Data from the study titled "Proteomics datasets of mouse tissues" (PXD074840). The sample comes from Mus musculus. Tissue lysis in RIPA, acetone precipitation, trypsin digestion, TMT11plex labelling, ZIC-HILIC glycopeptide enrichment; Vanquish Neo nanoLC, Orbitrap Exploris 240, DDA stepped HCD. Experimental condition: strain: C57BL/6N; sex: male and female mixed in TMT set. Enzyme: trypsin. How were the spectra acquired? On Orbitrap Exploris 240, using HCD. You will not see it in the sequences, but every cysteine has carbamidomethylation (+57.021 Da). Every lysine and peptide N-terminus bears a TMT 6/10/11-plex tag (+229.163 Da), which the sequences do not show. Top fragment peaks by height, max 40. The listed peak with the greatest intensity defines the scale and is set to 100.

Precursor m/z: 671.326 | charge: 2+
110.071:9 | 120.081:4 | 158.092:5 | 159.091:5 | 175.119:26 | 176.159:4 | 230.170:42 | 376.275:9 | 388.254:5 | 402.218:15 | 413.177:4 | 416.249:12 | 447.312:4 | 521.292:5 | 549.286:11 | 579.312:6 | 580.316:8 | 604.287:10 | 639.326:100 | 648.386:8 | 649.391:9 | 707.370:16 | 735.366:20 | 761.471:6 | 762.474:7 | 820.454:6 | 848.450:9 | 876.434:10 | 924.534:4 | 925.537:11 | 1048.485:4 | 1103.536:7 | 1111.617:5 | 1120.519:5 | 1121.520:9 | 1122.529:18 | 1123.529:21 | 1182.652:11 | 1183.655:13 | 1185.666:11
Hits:
#1 GDFWLM(ox)GDR, 99%
Chemical formula: C57[13C]4H89N14[15N]O17S
Explained intensity: 57%
Source protein: Acyl-coenzyme A synthetase ACSM2, mitochondrial (Acsm2, Q8K0L3)
Position in protein: 440-448
Species: Mus musculus
Observed mass: 1340.637 Da
Residues the ladder does not order: G1-D2, M6-D8
Peak labels:
110.071:9 = ? | 120.081:4 = imm(F) | 158.092:5 = y1-NH3 | 159.091:5 = imm(W) | 175.119:26 = y1 | 176.159:4 = ? | 230.170:42 = intact tag | 376.275:9 = ? | 388.254:5 = ? | 402.218:15 = b2 | 413.177:4 = ? | 416.249:12 = ? | 447.312:4 = ? | 521.292:5 = a3 | 549.286:11 = b3 | 579.312:6 = ? | 580.316:8 = ? | 604.287:10 = ? | 639.326:100 = precursor-CH4SO²⁺ | 648.386:8 = ? | 649.391:9 = ? | 707.370:16 = a4 | 735.366:20 = b4 | 761.471:6 = ? | 762.474:7 = ? | 820.454:6 = a5 | 848.450:9 = b5 | 876.434:10 = y7-CH4SO | 924.534:4 = ? | 925.537:11 = ? | 1048.485:4 = ? | 1103.536:7 = b8-CH4SO | 1111.617:5 = ? | 1120.519:5 = ? | 1121.520:9 = ? | 1122.529:18 = ? | 1123.529:21 = ? | 1182.652:11 = ? | 1183.655:13 = ? | 1185.666:11 = ?